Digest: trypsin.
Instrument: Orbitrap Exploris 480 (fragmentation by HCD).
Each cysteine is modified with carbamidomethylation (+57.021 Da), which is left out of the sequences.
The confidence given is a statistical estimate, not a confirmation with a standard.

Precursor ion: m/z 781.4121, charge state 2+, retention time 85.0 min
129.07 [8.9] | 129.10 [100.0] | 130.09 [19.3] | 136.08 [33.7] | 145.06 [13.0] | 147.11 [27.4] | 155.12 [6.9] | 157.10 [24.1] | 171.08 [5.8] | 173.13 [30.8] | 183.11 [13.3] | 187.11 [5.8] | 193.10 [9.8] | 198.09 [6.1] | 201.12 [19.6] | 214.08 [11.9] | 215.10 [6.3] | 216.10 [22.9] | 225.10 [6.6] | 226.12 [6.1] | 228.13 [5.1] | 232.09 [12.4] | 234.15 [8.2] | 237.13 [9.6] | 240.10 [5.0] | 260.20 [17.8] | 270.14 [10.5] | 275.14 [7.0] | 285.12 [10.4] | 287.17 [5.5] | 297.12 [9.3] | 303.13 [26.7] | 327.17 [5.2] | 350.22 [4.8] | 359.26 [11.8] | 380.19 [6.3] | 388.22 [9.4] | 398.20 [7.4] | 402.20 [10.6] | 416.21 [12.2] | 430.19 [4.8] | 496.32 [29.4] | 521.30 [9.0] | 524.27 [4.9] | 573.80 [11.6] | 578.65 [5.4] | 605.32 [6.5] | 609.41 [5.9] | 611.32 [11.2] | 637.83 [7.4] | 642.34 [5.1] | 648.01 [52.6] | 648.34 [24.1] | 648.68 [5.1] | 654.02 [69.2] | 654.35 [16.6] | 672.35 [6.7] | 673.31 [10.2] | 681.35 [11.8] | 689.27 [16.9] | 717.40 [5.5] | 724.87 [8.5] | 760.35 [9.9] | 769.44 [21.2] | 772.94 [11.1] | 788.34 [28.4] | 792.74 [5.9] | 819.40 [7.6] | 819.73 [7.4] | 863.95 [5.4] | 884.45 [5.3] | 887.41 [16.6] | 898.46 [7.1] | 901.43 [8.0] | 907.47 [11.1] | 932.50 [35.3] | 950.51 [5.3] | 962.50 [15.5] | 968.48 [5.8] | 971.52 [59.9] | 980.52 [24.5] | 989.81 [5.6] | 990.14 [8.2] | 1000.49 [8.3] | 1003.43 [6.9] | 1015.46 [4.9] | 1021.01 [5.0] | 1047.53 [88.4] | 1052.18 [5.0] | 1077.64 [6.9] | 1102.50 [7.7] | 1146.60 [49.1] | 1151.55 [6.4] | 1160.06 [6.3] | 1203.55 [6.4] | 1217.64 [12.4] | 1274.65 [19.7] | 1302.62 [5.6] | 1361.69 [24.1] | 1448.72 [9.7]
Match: LSSGAVDYCLHVLK, very likely, 90%
Modified residues: only the fixed ones; Elemental formula: C69H112N18O21S; Mass error: +8.1 ppm; Intensity explained: 52%; Bond coverage: 13 of 13; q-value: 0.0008; Specificity: one end was not made by the enzyme
Ion assignments: 129.10 [y1-H2O+], 130.09 [y1-NH3+], 136.08 [imm. Y], 147.11 [y1+], 173.13 [a2+], 183.11 [b2-H2O+], 198.09 [internal SGA-H2O], 201.12 [b2+], 214.08 [internal SSG-H2O], 216.10 [internal SGA], 228.13 [internal GAV], 232.09 [internal SSG], 260.20 [y2+], 270.14 [b3-H2O+], 303.13 [internal SSGA], 327.17 [b4-H2O+], 350.22 [internal LHV], 359.26 [y3+], 388.22 [a5+], 398.20 [b5-H2O+], 416.21 [b5+], 496.32 [y4+], 524.27 [y8++], 573.80 [y9++], 609.41 [y5+], 637.83 [y11++], 672.35 [y12-H2O++], 681.35 [y12++], 724.87 [y13++], 769.44 [y6+], 932.50 [y7+], 1047.53 [y8+], 1146.60 [y9+], 1203.55 [b11+], 1217.64 [y10+], 1274.65 [y11+], 1302.62 [b12+], 1361.69 [y12+], 1448.72 [y13+]